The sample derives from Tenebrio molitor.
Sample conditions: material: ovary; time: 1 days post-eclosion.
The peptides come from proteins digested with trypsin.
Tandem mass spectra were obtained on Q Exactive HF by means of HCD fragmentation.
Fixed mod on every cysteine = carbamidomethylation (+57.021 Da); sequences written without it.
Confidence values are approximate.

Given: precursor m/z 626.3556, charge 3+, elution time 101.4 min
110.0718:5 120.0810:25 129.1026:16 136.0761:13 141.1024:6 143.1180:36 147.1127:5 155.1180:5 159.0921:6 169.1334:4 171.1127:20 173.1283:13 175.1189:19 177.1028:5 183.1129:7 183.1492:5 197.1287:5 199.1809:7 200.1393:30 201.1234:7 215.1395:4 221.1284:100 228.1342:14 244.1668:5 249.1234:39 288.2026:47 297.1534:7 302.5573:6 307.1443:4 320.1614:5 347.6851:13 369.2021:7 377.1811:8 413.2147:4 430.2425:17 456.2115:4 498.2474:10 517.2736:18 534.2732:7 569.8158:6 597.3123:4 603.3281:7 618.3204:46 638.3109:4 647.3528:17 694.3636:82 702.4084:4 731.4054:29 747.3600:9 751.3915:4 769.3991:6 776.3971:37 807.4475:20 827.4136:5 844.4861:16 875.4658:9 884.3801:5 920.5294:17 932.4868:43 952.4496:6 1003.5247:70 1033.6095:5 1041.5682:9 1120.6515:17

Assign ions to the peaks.
175.1189 is y1 +R | 369.2021 is y3 +GH | 498.2474 is y4 +E | 597.3123 is y5 +V | 694.3636 is y6 +P | 347.6851 is y6^2 | 807.4475 is y7 +I | 920.5294 is y8 +I | 1033.6095 is y9 +L | 1120.6515 is y10 +S | 171.1127 is b2 +AV | 143.1180 is a2 | 110.0718 is Imm-H

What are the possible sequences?
AVIGTDTVSLIIPVEGHR - 0.99

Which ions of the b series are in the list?
b2.

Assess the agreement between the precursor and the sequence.
The mass error is +1.7 ppm, as the calculated m/z is 626.3545.

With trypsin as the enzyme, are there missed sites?
The peptide contains none.